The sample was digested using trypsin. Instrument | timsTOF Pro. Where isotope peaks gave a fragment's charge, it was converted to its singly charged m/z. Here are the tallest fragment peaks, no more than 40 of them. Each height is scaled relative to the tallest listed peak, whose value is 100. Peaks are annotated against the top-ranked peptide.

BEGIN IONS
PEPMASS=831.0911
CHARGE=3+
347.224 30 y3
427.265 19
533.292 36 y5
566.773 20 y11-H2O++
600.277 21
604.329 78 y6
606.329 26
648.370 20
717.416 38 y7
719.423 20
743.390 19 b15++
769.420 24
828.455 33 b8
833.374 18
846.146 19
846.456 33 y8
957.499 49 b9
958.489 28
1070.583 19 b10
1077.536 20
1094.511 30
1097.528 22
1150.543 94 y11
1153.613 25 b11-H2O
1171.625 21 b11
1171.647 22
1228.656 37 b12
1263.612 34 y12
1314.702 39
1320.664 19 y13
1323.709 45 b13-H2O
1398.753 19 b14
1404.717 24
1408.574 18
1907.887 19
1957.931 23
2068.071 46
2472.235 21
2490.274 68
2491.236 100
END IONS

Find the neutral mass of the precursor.
2490.251 Da, found by subtracting 1.00728 from the m/z and multiplying the difference by 3.

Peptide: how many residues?
24 residues in total.

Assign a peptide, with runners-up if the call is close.
IKEEGTGIELTGIGSC(+57.02)EIAN(+0.98)ALSK
Estimated probability: 0.90

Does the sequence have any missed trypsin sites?
The chain stayed uncut after K2, which makes 1.